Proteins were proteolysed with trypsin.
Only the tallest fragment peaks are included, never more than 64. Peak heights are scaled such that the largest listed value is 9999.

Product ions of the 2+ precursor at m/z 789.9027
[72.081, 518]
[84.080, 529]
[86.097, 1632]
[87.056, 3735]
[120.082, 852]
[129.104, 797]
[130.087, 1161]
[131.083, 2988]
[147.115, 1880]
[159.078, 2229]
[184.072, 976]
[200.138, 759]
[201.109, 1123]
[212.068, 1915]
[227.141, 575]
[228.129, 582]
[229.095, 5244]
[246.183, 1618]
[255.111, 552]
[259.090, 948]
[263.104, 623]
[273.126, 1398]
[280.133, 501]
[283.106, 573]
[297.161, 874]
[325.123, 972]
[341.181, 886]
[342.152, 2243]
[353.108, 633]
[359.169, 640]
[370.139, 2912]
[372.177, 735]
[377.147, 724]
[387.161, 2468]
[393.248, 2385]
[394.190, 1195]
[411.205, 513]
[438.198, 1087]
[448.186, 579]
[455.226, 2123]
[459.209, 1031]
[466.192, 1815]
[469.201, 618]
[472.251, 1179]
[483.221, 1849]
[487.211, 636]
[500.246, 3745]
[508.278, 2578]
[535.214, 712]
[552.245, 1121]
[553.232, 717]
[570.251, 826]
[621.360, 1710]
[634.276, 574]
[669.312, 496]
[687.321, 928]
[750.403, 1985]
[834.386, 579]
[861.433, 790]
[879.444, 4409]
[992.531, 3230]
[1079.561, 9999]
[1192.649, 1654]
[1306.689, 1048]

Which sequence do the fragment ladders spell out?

The precursor at m/z 789.9027, charge 2+, has a neutral mass of 1577.791 Da.

Here is the y series, read from the C-terminus and starting from water plus a proton (19.018):
y1 147.115: +128.097 = K
y2 246.183: +99.068 = V
y3 393.248: +147.065 = F
y4 508.278: +115.030 = D
y5 621.360: +113.082 = L/I
y6 750.403: +129.043 = E
y7 879.444: +129.041 = E
y8 992.531: +113.087 = L/I
y9 1079.561: +87.030 = S
y10 1192.649: +113.088 = L/I
y11 1306.689: +114.040 = N
MH+ exceeds the last y ion by 272.11, corresponding to unidentified residues

b ions: N-terminus first, starting mass one proton (1.007):
b2 159.078: +158.071 = a gap (could be A + S, or G + T, in either order)
b4 387.161: +228.083 = a gap (could be M + P, or N + N, in either order)
b5 500.246: +113.085 = L/I

From b 159.078, y 1306.689 and the neutral mass: 114.04 = N

Putting the steps together: (158.071 Da)NNLSLEELDFVK. This is not a full sequence. Each L may be isoleucine.

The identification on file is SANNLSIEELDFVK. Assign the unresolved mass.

SA weighs 158.069, for the gap of 158.071.
Its calculated mass is 1577.794 Da, and the precursor gives 1577.791.

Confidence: confident
Fragment ions:
147.115 y1
246.183 y2
393.248 y3
508.278 y4
621.360 y5
750.403 y6
879.444 y7
992.531 y8
1079.561 y9
1192.649 y10
1306.689 y11
159.078 b2
387.161 b4
500.246 b5
129.104 y1-H2O
130.087 y1-NH3
861.433 y7-H2O
255.111 b3-H2O
370.139 b4-NH3
483.221 b5-NH3
570.251 b6-NH3
131.083 a2
359.169 a4
472.251 a5
229.095 int(NN)
259.090 int(EE)
263.104 int(DF)
372.177 int(IEE)
459.209 int(SIEE)
487.211 int(EELD)
72.081 immonium V
84.080 immonium K-NH3
86.097 immonium L/I
87.056 immonium N
120.082 immonium F